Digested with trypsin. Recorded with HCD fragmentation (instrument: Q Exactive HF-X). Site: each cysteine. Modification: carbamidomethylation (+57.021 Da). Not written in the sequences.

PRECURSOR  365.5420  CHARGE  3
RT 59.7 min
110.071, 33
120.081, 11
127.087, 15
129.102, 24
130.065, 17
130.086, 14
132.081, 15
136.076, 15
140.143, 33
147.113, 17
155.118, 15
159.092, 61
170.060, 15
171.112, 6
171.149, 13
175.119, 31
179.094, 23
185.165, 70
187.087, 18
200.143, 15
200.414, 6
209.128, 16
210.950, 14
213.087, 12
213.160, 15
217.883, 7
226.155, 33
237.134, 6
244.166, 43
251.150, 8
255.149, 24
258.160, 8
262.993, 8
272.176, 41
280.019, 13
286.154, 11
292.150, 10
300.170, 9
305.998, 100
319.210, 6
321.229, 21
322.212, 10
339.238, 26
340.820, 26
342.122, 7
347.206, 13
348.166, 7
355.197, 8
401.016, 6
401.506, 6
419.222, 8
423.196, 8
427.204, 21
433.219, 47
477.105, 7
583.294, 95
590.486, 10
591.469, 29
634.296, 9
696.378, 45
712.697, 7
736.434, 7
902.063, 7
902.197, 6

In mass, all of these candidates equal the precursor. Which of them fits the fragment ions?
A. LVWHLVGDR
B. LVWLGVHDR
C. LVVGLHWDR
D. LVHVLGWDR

B = LVWLGVHDR. Ion matches (b and y): 3 for A, 6 for B, 2 for C and 2 for D.

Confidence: very strong
Labelled peaks:
  175.119 y1
  427.204 y3
  583.294 y5
  292.150 y5(2+)
  696.378 y6
  213.160 b2
  433.219 y7-NH3(2+)
  185.165 a2
  110.071 imm. H
  159.092 imm. W